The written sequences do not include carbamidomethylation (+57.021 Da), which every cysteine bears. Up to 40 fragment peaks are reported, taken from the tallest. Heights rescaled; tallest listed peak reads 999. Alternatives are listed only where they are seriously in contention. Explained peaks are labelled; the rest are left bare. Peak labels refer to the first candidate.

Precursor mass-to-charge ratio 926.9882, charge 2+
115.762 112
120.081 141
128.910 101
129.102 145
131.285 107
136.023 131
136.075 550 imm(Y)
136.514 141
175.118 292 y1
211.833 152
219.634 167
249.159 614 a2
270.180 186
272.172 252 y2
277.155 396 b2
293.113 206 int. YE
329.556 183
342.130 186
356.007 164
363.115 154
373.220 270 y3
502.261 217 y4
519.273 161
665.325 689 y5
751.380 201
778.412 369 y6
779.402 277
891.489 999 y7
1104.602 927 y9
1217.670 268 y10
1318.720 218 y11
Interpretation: IYEETLNVLLYETPR (0.99)
Modifications: none
Formula: C85H133N19O27
Theoretical neutral mass: 1851.9618 Da
Stretches of unproven order: I1-Y2, N7-V8

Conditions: The proteins were cleaved with trypsin. The measurements were made on Orbitrap Fusion Lumos.